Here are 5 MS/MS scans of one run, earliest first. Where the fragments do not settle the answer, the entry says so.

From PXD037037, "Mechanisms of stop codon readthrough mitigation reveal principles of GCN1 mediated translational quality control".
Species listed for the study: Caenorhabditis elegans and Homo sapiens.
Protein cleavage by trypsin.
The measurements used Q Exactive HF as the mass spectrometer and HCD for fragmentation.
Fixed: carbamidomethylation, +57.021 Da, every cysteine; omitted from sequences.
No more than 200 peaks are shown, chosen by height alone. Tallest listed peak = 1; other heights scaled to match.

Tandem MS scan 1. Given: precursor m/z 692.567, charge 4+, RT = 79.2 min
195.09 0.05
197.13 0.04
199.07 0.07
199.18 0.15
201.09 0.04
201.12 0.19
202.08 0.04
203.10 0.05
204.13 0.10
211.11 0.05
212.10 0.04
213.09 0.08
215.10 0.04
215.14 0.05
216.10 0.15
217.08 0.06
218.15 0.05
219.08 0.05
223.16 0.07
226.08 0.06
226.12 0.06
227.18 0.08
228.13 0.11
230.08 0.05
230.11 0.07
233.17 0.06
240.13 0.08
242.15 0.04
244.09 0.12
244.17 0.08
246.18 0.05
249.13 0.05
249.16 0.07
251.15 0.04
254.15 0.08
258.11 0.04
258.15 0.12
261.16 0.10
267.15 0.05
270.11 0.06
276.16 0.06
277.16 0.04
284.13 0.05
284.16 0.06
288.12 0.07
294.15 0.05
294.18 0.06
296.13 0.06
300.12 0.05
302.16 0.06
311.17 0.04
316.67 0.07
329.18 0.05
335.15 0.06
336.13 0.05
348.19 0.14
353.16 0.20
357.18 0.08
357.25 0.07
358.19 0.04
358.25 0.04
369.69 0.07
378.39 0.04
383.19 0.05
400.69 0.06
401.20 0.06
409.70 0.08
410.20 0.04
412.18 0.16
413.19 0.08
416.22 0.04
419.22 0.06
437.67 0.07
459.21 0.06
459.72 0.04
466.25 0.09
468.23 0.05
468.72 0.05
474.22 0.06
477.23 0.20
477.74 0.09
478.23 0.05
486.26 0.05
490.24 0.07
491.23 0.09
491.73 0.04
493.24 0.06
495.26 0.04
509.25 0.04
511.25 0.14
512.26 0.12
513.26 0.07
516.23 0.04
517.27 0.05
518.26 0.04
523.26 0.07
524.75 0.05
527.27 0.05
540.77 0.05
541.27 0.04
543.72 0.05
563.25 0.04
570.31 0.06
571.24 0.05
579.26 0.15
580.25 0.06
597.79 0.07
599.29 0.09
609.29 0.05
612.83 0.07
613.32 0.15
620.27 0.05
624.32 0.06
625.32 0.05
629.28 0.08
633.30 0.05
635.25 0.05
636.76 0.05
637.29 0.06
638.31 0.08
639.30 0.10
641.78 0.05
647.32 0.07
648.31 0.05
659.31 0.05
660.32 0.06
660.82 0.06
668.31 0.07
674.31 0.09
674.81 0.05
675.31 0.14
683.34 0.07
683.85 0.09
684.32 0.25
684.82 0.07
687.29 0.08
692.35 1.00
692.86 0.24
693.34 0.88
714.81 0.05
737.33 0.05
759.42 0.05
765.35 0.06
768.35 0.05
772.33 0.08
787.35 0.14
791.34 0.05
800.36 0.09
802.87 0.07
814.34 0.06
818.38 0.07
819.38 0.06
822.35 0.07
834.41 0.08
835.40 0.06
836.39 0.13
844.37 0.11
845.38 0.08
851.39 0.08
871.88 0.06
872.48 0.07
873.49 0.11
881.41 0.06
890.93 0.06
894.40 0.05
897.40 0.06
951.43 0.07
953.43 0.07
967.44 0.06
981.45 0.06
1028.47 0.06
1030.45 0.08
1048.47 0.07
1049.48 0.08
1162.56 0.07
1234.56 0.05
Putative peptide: unknown

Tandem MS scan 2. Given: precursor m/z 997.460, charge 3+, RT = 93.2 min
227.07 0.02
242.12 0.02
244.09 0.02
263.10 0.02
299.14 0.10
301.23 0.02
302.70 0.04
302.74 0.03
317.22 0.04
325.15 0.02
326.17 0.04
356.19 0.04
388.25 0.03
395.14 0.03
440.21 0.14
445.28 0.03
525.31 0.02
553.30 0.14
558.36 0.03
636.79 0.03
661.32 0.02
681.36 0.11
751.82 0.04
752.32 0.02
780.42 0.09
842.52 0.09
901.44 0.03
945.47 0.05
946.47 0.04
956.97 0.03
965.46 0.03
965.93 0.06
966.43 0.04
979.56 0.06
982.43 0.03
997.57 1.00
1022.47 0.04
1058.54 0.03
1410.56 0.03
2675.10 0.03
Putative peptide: SAIGEGM[Oxidation]TREDHSDVSNQLYACYAIGK at M+2 [tentative, 55%]
Annotation:
- 317.22: y3
- 388.25: y4
- 945.47: y8
- 1058.54: y9
- 751.82: b14^2
- 965.93: b18^2
- 1022.47: b19^2
- 440.21: b5-H2O
- 901.44: b9-H2O
- 244.09: int. GEG
- 356.19: int. NQL
- 395.14: int. YAC
- 752.32: b14^2 isotope
- 946.47: y8 isotope
- 966.43: b18^2 isotope

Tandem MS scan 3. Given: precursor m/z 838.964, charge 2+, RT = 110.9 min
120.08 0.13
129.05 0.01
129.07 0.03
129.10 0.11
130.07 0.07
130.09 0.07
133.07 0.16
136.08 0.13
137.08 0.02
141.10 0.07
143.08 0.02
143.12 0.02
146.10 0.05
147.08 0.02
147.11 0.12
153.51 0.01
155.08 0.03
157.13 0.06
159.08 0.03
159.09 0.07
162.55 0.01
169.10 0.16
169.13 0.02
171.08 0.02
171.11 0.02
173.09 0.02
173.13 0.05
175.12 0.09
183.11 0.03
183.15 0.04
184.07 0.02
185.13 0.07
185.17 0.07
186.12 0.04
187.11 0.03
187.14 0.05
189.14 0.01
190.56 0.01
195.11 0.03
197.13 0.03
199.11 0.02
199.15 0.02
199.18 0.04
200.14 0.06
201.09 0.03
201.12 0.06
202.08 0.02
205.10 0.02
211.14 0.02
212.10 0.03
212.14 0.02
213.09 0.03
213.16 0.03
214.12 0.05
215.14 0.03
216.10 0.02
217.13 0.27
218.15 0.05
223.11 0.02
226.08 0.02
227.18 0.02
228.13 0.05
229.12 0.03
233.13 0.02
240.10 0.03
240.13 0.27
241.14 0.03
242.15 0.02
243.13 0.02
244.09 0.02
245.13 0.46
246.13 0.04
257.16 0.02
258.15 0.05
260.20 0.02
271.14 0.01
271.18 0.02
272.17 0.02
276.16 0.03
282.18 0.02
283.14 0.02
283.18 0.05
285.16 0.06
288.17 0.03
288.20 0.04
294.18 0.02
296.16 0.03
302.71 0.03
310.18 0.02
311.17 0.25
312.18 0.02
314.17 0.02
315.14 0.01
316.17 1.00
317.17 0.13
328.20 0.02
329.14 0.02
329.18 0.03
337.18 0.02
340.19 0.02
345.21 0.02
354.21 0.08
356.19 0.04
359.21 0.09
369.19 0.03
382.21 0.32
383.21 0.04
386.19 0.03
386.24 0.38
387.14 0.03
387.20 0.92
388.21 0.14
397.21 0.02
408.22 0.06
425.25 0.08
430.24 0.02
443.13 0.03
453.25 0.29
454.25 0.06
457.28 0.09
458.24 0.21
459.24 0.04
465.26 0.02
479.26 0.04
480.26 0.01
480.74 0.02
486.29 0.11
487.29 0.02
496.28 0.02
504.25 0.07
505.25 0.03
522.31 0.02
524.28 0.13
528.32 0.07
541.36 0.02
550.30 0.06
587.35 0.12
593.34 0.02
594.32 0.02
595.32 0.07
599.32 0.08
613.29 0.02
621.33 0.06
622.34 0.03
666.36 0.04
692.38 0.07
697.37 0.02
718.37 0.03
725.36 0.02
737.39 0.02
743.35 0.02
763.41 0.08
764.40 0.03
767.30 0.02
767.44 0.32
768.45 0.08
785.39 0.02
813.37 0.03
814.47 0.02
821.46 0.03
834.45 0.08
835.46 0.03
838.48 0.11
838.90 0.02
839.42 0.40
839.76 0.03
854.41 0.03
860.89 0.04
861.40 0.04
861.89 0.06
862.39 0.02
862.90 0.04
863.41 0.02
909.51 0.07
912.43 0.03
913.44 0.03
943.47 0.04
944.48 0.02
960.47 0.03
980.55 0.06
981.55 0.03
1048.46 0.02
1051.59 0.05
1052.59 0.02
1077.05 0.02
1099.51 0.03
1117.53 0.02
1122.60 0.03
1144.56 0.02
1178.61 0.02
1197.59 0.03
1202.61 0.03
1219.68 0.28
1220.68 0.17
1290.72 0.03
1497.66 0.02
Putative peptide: [Delta:H(2)C(2)]-FAAAAPAAAAAPAAAAPAAK [fairly confident, 90%]
Annotation:
- 147.11: y1
- 218.15: y2
- 386.24: y4
- 457.28: y5
- 528.32: y6
- 767.44: y9
- 909.51: y11
- 980.55: y12
- 1051.59: y13
- 1219.68: y15
- 1290.72: y16
- 245.13: b2
- 316.17: b3
- 387.20: b4
- 458.24: b5
- 697.37: b8
- 129.10: y1-H2O
- 130.09: y1-NH3
- 200.14: y2-H2O
- 201.12: y2-NH3
- 271.18: y3-H2O
- 821.46: y10-NH3
- 369.19: b4-H2O
- 146.10: a1
- 217.13: a2
- 288.17: a3
- 359.21: a4
- 430.24: a5
- 141.10: int. AP-CO
- 143.08: int. AA
- 169.10: int. AP
- 214.12: int. AAA
- 240.13: int. AAP
- 285.16: int. AAAA
- 311.17: int. AAAP
- 382.21: int. PAAAA
- 453.25: int. PAAAAA
- 479.26: int. PAAAAP
- 120.08: imm. F
- 241.14: int. AAP isotope
- 246.13: b2 isotope
- 312.18: int. AAAP isotope
- 317.17: b3 isotope
- 383.21: int. PAAAA isotope
- 388.21: b4 isotope
- 454.25: int. PAAAAA isotope
- 459.24: b5 isotope
- 768.45: y9 isotope
- 981.55: y12 isotope
- 1052.59: y13 isotope
- 1220.68: y15 isotope

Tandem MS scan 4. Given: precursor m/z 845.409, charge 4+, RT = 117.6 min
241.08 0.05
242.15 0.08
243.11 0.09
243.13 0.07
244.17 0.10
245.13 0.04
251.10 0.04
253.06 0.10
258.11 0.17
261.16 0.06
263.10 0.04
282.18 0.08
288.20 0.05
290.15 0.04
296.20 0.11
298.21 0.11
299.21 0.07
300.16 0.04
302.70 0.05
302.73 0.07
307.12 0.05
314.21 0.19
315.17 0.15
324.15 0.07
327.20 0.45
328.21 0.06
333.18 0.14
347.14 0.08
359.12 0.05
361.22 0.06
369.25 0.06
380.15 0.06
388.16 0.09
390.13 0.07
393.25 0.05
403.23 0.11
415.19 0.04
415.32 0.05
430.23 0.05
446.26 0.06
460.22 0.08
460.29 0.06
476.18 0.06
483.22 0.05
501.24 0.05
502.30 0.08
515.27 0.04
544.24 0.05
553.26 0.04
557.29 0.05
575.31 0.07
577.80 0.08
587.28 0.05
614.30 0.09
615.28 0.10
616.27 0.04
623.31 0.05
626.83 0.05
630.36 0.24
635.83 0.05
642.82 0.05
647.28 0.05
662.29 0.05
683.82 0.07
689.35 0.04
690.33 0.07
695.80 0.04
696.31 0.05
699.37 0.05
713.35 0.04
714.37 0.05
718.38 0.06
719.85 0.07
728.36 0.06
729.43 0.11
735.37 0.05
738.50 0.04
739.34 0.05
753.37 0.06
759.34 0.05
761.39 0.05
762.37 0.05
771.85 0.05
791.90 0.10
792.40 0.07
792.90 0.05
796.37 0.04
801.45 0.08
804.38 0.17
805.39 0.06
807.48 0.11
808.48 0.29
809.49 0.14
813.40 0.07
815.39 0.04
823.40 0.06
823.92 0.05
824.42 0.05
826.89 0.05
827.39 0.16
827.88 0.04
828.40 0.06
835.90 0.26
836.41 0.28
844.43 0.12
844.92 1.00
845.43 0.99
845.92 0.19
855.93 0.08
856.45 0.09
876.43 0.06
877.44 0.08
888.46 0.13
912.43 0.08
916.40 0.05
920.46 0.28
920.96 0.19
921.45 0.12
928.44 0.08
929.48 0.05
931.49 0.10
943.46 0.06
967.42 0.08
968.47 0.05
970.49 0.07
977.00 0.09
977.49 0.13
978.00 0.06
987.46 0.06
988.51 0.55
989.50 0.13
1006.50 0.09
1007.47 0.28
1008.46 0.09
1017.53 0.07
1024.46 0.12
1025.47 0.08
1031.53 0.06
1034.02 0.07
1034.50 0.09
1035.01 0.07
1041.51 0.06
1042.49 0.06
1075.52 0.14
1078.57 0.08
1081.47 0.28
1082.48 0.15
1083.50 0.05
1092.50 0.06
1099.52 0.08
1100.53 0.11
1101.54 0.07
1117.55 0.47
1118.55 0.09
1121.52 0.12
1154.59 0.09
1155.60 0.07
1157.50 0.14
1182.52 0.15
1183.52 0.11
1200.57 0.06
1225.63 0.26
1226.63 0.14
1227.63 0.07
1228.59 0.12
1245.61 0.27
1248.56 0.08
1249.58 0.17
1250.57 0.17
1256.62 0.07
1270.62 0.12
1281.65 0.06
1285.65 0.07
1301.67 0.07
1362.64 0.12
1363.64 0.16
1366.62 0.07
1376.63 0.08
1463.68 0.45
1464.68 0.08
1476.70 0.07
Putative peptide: TFLIWVN[Deamidated]EEDHM[Oxidation]RIISMQEGSDVGAVLDR at M+1 [leaning, 80%] / TFLIWVNEEDHM[Oxidation]RIISMQEGSDVGAVLDR at M+2 [doubtful, 5%]
Deamidation and a 13C precursor both add about 1 Da.
Annotation under the best match:
- 290.15: y2
- 403.23: y3
- 502.30: y4
- 630.36: y6
- 729.43: y7
- 931.49: y9
- 988.51: y10
- 1117.55: y11
- 1245.61: y12
- 623.31: y12^2
- 1463.68: y14
- 1248.56: b10
- 970.49: y10-H2O
- 1100.53: y11-NH3
- 1228.59: y12-NH3
- 614.30: y12-H2O^2
- 296.20: int. IIS-H2O
- 314.21: int. IIS
- 327.20: int. VGAV
- 347.14: int. SMQ
- 460.22: int. ISMQ
- 476.18: int. SMQE
- 328.21: int. VGAV isotope
- 1101.54: y11-NH3 isotope
- 1118.55: y11 isotope
- 1464.68: y14 isotope

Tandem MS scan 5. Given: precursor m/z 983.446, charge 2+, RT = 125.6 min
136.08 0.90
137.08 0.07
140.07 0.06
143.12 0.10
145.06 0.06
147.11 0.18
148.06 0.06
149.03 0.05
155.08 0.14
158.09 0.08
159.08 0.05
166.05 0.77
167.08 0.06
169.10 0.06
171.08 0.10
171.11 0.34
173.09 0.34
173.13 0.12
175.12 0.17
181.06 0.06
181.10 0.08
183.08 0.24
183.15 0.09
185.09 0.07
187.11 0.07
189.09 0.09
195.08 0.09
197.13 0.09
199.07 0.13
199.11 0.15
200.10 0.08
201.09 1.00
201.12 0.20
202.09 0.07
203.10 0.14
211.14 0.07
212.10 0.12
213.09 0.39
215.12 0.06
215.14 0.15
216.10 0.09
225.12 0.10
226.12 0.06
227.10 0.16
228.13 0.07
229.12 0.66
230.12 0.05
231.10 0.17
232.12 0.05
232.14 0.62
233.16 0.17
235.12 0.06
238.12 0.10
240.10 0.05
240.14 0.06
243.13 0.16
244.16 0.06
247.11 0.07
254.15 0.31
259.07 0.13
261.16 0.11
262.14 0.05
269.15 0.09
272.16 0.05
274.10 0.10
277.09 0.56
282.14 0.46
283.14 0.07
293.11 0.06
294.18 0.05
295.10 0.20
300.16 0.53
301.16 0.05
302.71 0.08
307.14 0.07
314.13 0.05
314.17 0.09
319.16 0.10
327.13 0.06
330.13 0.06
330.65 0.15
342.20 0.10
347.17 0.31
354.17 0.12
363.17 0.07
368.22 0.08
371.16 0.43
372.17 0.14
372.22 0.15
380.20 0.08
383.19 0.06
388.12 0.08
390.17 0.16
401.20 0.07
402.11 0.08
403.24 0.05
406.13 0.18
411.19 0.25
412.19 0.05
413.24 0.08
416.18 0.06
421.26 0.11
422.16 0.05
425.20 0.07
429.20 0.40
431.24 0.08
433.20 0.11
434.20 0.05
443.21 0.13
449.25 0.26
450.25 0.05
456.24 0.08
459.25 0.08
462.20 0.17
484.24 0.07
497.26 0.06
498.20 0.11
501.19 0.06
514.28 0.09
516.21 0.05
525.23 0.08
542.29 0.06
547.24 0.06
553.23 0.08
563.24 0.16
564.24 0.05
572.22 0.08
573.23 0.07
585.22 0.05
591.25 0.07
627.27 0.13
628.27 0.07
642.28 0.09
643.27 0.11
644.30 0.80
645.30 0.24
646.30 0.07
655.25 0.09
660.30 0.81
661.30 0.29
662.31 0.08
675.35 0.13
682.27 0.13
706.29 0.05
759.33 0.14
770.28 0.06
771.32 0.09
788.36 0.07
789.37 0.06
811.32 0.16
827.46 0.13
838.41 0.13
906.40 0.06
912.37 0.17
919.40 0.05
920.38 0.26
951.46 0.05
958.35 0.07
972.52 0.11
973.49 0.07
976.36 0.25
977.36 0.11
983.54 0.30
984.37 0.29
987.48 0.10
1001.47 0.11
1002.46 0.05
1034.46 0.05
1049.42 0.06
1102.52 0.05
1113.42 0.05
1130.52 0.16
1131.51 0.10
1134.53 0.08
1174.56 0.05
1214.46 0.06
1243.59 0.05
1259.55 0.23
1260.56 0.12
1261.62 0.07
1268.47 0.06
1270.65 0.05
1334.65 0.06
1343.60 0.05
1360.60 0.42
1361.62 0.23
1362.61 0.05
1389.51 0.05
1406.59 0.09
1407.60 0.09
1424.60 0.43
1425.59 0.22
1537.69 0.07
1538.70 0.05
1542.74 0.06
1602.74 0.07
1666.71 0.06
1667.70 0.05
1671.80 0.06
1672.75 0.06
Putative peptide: EAVELPLTHPEYYEEM[Oxidation] [fairly confident, 90%]
Annotation:
- 166.05: y1
- 295.10: y2
- 976.36: y7
- 1113.42: y8
- 1214.46: y9
- 1424.60: y11
- 1537.69: y12
- 201.09: b2
- 300.16: b3
- 429.20: b4
- 542.29: b5
- 1542.74: b13
- 1671.80: b14
- 231.10: y2-CH4SO
- 277.09: y2-H2O
- 406.13: y3-H2O
- 958.35: y7-H2O
- 1049.42: y8-CH4SO
- 1360.60: y11-CH4SO
- 1406.59: y11-H2O
- 1602.74: y13-CH4SO
- 183.08: b2-H2O
- 282.14: b3-H2O
- 411.19: b4-H2O
- 972.52: b9-H2O
- 173.09: a2
- 272.16: a3
- 401.20: a4
- 342.20: int. VEL
- 390.17: int. PEY
- 413.24: int. AVEL
- 422.16: int. YEE
- 449.25: int. PLTH
- 553.23: int. PEYY
- 585.22: int. EYYE
- 675.35: int. PLTHPE
- 682.27: int. PEYYE
- 811.32: int. PEYYEE
- 136.08: imm. Y
- 137.08: imm. Y isotope
- 202.09: b2 isotope
- 301.16: b3 isotope
- 412.19: b4-H2O isotope
- 977.36: y7 isotope
- 1407.60: y11-H2O isotope
- 1538.70: y12 isotope